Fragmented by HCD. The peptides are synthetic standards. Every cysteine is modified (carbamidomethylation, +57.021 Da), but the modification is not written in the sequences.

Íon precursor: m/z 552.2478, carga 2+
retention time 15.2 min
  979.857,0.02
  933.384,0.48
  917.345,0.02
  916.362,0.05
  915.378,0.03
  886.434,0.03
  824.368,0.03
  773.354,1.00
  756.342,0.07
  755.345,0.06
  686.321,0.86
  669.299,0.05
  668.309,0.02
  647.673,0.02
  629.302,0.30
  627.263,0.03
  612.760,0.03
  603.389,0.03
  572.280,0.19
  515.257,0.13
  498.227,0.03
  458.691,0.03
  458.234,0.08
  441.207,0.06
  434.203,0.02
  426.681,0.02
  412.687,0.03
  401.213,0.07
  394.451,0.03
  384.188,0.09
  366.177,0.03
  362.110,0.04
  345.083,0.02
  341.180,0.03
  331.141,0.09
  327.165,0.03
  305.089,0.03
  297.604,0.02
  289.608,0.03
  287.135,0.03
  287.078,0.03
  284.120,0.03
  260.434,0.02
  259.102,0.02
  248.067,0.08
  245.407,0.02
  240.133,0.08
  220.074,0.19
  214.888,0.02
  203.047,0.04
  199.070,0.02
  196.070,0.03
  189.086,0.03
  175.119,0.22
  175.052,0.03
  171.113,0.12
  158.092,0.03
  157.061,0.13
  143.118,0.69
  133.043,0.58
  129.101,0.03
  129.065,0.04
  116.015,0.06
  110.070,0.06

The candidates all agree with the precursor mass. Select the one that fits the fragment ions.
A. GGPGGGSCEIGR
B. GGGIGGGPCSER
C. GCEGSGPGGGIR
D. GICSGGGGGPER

It's D: GICSGGGGGPER.

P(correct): 0.99
Fragment matches:
- y9, 773.354
- y8, 686.321
- a2, 143.118
- Imm-C(cam), 133.043
- y10, 933.384
- y7, 629.302
- y1, 175.119
- y6, 572.280
- int(CS-CO), 220.074
- y5, 515.257
- b2, 171.113
- y3-NH3, 384.188
- b3, 331.141
- y4, 458.234
- int(CS), 248.067
- y3, 401.213
- y9-H2O, 755.345
- y4-NH3, 441.207
- y8-NH3, 669.299
- y10-NH3, 916.362
- int(CSGG), 362.110
- int(CSG), 305.089
- y10-H2O, 915.378
- y1-NH3, 158.092
- y5-NH3, 498.227
- y2-NH3, 287.135
- y8-H2O, 668.309
- int(SGGG), 259.102